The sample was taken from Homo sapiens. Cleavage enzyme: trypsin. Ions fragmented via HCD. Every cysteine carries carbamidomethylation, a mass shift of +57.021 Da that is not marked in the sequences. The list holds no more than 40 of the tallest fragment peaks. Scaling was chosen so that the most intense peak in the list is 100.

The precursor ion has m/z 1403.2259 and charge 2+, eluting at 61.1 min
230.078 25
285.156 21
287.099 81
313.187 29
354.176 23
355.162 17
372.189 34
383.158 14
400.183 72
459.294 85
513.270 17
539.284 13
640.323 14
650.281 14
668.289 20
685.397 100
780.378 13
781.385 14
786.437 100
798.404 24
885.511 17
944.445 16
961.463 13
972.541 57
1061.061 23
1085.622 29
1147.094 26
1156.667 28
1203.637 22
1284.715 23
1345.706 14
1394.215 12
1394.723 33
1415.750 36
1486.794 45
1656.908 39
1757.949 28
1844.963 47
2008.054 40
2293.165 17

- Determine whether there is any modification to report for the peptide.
  Nope.

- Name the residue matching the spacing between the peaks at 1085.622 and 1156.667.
  Taking the difference yields 71.045, in agreement with alanine (A), residue mass 71.037.

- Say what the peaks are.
  459.294 -> y4, 685.397 -> y6, 786.437 -> y7, 885.511 -> y8, 972.541 -> y9, 1085.622 -> y10, 1156.667 -> y11, 1284.715 -> y12, 1415.750 -> y13, 1486.794 -> y14, 1656.908 -> y16, 1757.949 -> y17, 1844.963 -> y18, 2008.054 -> y19, 1061.061 -> y20^2+, 2293.165 -> y22, 1147.094 -> y22^2+, 1203.637 -> y23^2+, 1345.706 -> y26^2+, 230.078 -> b2, 287.099 -> b3, 400.183 -> b4, 513.270 -> b5, 798.404 -> b8, 961.463 -> b9, 383.158 -> b4-NH3, 668.289 -> b7-NH3, 780.378 -> b8-H2O, 781.385 -> b8-NH3, 944.445 -> b9-NH3, 372.189 -> a4, 1394.215 -> prec-H2O^2+, 1394.723 -> prec-NH3^2+, 285.156 -> internal NGI, 313.187 -> internal QAL, 539.284 -> internal PEPSK

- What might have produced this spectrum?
  DNGIIGDIYSTGLAMQALSVTPEPSKK
Certainty: 0.99
Could also be: none in contention